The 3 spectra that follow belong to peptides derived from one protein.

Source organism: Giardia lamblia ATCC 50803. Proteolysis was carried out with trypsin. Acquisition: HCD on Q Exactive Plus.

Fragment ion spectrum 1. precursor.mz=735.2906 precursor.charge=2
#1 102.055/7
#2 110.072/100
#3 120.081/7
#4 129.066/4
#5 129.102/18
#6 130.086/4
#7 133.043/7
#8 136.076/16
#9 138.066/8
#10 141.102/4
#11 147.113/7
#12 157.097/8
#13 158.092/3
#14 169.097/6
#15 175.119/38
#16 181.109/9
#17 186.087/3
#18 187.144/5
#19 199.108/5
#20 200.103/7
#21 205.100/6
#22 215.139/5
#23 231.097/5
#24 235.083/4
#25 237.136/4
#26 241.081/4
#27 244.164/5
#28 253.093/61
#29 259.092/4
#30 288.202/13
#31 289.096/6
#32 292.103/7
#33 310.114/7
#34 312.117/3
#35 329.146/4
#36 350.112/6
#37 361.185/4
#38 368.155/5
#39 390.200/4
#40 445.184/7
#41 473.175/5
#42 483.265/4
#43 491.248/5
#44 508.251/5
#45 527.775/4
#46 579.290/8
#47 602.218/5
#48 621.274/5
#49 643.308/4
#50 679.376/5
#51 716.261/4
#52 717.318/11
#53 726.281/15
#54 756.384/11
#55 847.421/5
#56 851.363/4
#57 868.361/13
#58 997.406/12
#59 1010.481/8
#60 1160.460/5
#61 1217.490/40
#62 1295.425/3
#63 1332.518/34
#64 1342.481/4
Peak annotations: y1+ +R 175.119, y3+ +AD 361.185, y4+ +F 508.251, y5+ +A 579.290, y7+ +C(+57.02)E 868.361, y8+ +E 997.406, y9+ +Y 1160.460, y10+ +G 1217.490, y11+ +D 1332.518, b2+ +HD 253.093, b3+ +G 310.114, b4+ +Y 473.175, b5+ +E 602.218, y1-NH3+ 158.092, b2-H2O+ 235.083, b3-H2O+ 292.103, a4+ 445.184, p-H2O++ 726.281, imm(E) 102.055, imm(H) 110.072, imm(F) 120.081, imm(C(cam)) 133.043, imm(Y) 136.076
What it could be:
1) HDGYEC(+57.02)EAFADR (prob. 0.99)
Likely co-fragmented peptide: EEAQYNELTNEK (2+), giving y1+ 147.113, b2+ 259.092, y3+ 390.200, y4+ 491.248, y7+ 847.421, y8+ 1010.481

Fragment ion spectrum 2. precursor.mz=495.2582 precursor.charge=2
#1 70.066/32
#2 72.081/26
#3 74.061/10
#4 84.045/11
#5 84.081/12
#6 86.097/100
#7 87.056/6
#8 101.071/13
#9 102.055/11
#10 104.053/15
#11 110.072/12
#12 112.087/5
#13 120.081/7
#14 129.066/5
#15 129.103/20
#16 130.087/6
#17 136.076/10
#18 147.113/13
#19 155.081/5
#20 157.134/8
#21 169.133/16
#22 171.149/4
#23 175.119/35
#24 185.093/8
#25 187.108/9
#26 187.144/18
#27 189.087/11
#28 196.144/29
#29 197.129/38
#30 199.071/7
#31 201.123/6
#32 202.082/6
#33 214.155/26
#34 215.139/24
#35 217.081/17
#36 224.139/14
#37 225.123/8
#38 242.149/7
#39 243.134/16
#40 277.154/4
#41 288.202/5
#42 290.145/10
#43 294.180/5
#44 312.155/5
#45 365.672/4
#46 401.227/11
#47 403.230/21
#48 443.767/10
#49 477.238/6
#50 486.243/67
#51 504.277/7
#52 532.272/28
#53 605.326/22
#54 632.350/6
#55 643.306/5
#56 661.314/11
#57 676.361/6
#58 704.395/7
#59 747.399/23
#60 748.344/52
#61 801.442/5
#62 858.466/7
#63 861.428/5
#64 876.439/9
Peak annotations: y1+ +R 175.119, y3+ +EV 403.230, y4+ +T 504.277, y5+ +T 605.326, y6+ +V 704.395, y7+ +P 801.442, y7++ 401.227, y8+ +G 858.466, b5+ 486.243, imm(P) 70.066, imm(V) 72.081, imm(T) 74.061, imm(E-H2O) 84.045, imm(E) 102.055, imm(M) 104.053, imm(R-NH3) 112.087
What it could be:
1) MGPVTTEVR (prob. 0.99)

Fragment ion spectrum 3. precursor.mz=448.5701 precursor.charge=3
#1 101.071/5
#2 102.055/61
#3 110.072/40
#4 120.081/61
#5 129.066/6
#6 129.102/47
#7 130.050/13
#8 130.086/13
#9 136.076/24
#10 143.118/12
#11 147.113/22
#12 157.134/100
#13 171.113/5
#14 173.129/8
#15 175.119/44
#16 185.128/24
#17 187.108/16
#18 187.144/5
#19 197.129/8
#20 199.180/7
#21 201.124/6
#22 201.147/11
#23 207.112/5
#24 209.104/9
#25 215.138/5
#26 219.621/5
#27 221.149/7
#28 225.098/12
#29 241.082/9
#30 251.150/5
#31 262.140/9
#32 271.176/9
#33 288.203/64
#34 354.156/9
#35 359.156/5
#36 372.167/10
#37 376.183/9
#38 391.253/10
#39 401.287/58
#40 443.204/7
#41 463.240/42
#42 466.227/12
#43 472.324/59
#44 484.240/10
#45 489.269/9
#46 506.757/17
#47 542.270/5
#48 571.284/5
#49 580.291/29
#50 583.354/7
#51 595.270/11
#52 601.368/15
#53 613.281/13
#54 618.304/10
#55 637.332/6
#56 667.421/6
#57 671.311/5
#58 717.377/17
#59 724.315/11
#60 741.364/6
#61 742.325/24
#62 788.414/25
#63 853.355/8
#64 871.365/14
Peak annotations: y1+ +K 147.113, y2+ +D 262.140, y3+ +N 376.183, y4+ +I 489.269, y5+ +E 618.304, y6+ +V 717.377, y7+ +A 788.414, y8++ +H 463.240, y9++ +S 506.757, y10++ +F 580.291, b2+ +AL 185.128, y1-H2O+ 129.102, y1-NH3+ 130.086, y3-NH3+ 359.156, y10-H2O++ 571.284, a2+ 157.134, int(FSH-H2O) 354.156, int(FSH) 372.167, int(FSHA) 443.204, imm(E) 102.055, imm(H) 110.072, imm(F) 120.081
What it could be:
1) ALFSHAVEINDK (prob. 0.99)

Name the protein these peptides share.
Kinesin-3 (GL50803_00102101, A8B4Z7, Giardia intestinalis).

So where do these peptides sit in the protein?
ALFSHAVEINDK (738-749), HDGYECEAFADR (836-847), MGPVTTEVR (995-1003).

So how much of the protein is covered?
That is 33 of 1026 residues, so 3%.